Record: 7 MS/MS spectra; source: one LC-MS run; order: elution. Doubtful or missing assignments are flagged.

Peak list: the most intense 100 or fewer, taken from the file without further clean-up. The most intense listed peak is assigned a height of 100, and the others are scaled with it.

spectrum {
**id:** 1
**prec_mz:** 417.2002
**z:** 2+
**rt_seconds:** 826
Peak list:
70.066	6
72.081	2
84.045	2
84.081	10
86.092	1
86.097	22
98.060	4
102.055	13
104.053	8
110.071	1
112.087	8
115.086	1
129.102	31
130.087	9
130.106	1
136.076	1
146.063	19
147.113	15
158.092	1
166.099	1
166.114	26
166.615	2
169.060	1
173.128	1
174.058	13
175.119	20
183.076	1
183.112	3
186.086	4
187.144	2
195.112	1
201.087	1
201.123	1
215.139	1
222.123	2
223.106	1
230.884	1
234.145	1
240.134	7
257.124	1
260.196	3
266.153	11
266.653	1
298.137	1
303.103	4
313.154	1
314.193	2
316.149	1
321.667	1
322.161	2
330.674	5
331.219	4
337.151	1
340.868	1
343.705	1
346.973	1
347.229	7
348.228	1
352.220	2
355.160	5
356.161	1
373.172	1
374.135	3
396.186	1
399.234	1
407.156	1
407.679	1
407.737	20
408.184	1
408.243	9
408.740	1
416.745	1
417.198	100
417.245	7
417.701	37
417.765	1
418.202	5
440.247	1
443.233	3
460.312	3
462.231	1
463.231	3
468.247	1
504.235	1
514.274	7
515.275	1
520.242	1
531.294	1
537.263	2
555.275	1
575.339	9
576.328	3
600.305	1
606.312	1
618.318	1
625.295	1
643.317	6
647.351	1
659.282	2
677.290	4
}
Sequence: unidentified

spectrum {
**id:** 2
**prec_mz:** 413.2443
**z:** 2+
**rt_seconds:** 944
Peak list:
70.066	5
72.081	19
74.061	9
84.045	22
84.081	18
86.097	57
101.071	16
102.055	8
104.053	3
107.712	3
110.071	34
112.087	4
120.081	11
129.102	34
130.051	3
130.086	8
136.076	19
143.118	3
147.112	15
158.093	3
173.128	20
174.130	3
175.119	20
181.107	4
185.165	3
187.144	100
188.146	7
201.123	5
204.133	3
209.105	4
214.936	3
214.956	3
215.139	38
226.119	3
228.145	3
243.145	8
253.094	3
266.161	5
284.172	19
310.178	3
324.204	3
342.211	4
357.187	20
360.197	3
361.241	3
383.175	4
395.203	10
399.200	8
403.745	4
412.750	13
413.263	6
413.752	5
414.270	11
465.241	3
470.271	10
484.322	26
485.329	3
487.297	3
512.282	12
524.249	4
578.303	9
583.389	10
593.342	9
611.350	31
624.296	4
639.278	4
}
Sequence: TLVIDHK [90%]
Calculated mass: 824.4756 Da; Intensity explained: 56%; Bonds covered: 5 of 6
Annotated peaks: imm. V 72.081, a(1) 74.061, imm. K-17 84.081, imm. L/I 86.097, imm. H 110.071, y(1)-18 129.102, y(1)-17 130.086, y(1) 147.112, a(2) 187.144, a(2) iso1 188.146, b(2) 215.139, internal DH 253.094, y(2)-18 266.161, y(2) 284.172, y(3) 399.200, y(4) 512.282, y(5)-18 593.342, y(5) 611.350

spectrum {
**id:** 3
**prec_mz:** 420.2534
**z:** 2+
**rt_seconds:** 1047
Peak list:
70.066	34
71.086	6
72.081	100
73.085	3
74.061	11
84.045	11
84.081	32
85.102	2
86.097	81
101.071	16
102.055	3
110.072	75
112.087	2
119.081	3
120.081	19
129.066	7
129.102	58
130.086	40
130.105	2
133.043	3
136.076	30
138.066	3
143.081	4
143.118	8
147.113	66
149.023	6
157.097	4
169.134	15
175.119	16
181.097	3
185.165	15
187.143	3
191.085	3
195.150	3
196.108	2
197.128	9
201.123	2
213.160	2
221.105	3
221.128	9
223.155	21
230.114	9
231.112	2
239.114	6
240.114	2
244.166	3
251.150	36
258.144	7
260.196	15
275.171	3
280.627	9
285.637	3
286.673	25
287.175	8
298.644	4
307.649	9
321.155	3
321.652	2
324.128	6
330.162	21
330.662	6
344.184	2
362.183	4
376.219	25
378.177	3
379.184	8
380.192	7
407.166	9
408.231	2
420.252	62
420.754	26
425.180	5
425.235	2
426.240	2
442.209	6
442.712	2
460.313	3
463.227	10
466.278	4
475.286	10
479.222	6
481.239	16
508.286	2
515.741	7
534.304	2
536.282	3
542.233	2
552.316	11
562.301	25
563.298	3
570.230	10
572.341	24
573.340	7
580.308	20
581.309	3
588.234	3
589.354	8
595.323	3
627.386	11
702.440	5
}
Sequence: HLETVIK [85%]
Calculated mass: 838.4913 Da; Intensity explained: 61%; Bonds covered: 6 of 6
Annotated peaks: imm. V 72.081, imm. V iso1 73.085, imm. T 74.061, imm. E-18 84.045, imm. K-17 84.081, imm. L/I 86.097, imm. E 102.055, imm. H 110.072, y(1)-18 129.102, y(1)-17 130.086, y(1)-18 iso1 130.105, y(1) 147.113, internal VI-28 185.165, internal TV 201.123, internal VI 213.160, a(2) 223.155, b(2) 251.150, y(2) 260.196, internal LET 344.184, b(3)-18 362.183, b(3) 380.192, prec^2+ 420.252, prec^2+ iso1 420.754, y(4) 460.313, b(4)-18 463.227, b(4) 481.239, a(5) 552.316, b(5)-18 562.301, b(5) 580.308, b(5) iso1 581.309, y(5) 589.354, y(6) 702.440

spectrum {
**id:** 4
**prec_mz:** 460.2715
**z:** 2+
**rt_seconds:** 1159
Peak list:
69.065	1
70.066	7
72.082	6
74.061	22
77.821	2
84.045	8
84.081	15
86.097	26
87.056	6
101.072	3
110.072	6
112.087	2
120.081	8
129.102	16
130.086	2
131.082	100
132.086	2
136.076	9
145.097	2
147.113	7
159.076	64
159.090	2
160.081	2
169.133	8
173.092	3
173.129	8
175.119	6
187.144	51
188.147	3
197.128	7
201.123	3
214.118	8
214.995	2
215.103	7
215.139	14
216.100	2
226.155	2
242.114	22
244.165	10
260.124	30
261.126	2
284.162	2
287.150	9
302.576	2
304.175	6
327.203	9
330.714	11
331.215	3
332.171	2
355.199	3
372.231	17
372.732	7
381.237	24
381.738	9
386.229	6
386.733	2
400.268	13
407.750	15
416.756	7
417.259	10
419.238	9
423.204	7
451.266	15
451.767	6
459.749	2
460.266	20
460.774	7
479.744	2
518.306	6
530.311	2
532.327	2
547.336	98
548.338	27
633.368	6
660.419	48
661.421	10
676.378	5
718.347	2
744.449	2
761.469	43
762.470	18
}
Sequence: SATLFRPK [95%]
Calculated mass: 918.5287 Da; Intensity explained: 82%; Bonds covered: 7 of 7
Annotated peaks: imm. P 70.066, imm. T 74.061, imm. K-17 84.081, imm. L/I 86.097, imm. R-17 112.087, imm. F 120.081, y(1)-18 129.102, y(1)-17 130.086, a(2) 131.082, a(2) iso1 132.086, internal AT-28 145.097, y(1) 147.113, b(2) 159.076, b(2) iso1 160.081, internal AT 173.092, internal TL-28 187.144, internal TL-28 iso1 188.147, internal TL-18 197.128, internal TL 215.139, y(2)-18 226.155, b(3)-18 242.114, y(2) 244.165, b(3) 260.124, b(3) iso1 261.126, internal FR 304.175, y(5)^2+ 330.714, y(5)^2+ iso1 331.215, b(4)-18 355.199, y(6)-18^2+ 372.231, y(6)-18^2+ iso1 372.732, y(6)^2+ 381.237, y(6)^2+ iso1 381.738, y(3) 400.268, y(7)-18^2+ 407.750, y(7)^2+ 416.756, internal LFR 417.259, prec-18^2+ 451.266, prec-18^2+ iso1 451.767, internal TLFR 518.306, y(4)-17 530.311, y(4) 547.336, y(4) iso1 548.338, y(5) 660.419, y(5) iso1 661.421, b(6) 676.378, y(6) 761.469, y(6) iso1 762.470

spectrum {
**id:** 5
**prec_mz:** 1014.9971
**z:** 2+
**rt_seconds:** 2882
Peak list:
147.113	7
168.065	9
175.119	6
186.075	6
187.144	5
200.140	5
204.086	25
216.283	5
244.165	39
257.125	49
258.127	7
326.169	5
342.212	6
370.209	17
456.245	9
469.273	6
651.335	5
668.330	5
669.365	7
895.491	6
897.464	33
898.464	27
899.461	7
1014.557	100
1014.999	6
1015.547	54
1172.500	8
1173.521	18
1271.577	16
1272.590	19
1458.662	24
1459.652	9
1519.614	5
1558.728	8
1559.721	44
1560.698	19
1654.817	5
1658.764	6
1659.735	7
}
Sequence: no confident match

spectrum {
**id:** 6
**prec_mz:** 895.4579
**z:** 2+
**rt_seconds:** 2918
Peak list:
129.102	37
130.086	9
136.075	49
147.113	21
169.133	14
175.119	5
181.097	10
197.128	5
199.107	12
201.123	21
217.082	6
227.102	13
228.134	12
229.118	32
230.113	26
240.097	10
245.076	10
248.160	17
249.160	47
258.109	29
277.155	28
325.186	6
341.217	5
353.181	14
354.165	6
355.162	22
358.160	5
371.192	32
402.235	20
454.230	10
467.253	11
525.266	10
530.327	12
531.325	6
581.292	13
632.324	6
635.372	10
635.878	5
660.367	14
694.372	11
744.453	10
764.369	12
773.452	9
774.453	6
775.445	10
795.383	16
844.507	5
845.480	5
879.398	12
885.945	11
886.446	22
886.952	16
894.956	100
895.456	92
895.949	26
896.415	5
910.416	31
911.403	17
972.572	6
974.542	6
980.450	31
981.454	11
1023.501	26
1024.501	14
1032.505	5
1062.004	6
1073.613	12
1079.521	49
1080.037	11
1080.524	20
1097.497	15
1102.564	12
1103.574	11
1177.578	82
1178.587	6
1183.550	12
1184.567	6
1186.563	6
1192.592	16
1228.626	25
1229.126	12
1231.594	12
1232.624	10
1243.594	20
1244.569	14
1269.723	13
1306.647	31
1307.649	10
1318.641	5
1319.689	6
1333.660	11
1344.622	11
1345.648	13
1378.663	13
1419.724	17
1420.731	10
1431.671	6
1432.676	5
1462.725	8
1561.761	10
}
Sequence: unknown

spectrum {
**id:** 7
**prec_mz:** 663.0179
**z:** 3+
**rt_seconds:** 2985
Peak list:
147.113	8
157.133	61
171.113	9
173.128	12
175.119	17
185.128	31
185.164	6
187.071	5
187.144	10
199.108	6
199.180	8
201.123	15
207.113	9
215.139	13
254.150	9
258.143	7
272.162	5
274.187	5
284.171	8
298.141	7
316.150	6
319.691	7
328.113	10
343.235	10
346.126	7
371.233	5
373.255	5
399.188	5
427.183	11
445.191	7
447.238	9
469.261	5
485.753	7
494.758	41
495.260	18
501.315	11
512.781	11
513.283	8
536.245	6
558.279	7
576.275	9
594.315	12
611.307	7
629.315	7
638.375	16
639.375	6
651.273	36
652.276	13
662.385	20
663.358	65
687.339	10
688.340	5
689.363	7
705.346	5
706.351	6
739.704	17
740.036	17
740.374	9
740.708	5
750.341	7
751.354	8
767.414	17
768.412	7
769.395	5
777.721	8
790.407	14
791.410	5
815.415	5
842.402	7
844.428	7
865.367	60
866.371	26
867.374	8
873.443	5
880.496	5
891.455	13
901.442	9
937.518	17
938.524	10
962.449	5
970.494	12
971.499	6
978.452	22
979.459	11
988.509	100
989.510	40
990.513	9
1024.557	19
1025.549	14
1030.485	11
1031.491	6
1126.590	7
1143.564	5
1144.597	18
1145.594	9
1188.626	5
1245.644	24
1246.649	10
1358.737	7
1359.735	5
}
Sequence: no confident match

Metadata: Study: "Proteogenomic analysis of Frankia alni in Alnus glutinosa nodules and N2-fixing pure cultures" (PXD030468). Pellets lysed in LDS buffer with bead-beating, short SDS-PAGE, single-band in-gel reduction, iodoacetamide alkylation and trypsin digestion. NanoLC C18 60 min gradient on a Q Exactive HF, Top20 data-dependent acquisition, spectral counting. Conditions of this sample: organism: Frankia alni; strain: ACN14a. The proteins underwent trypsin digestion. The instrument used was Q Exactive HF.